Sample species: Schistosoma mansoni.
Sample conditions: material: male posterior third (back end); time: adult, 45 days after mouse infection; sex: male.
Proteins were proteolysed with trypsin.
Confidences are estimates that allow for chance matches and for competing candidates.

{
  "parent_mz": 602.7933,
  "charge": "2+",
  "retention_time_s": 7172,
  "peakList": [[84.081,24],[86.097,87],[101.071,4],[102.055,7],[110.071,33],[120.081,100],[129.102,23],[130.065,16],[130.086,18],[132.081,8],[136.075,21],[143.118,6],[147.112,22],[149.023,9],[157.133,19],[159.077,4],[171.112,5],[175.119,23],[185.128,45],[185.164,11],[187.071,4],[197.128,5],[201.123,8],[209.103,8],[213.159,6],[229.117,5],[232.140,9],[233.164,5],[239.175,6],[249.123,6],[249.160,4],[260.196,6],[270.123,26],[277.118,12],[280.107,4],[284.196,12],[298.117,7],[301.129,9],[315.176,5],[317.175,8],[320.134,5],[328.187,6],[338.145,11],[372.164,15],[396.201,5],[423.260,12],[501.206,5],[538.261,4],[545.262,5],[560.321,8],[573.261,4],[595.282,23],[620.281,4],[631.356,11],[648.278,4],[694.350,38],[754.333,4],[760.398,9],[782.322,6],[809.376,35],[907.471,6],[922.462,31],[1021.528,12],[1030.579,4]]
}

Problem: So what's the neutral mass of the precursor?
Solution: The expression (m/z − 1.00728) × 2 evaluates to 1203.572 Da.

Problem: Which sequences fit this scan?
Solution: [Gln->pyro-Glu]-QWFEAHYLK
ID confidence: 0.99
Not ruled out: none

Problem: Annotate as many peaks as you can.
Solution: immonium F at 120.081, immonium L/I at 86.097, immonium H at 110.071, a2 at 270.123, immonium K-NH3 at 84.081, y1-H2O at 129.102, y1 at 147.112, immonium Y at 136.075, y1-NH3 at 130.086, internal AHY at 372.164, internal FE at 277.118, y3 at 423.260, internal EAH at 338.145, y5 at 631.356, internal HY at 301.129, y6 at 760.398, internal AH at 209.103, y4 at 560.321, immonium E at 102.055, b2 at 298.117, y2 at 260.196, internal FE-CO at 249.123, b6 at 782.322, y7 at 907.471, internal EAH-H2O at 320.134, internal EAHY at 501.206, b2-H2O at 280.107, immonium Q at 101.071, a6 at 754.333
Likely interfering peptide: LAVLDVGSFER/2 at m/z 603.33, with y1 at 175.119, b2 at 185.128, b3 at 284.196, y4 at 538.261, y5 at 595.282, y6 at 694.350, y7 at 809.376, y8 at 922.462, y9 at 1021.528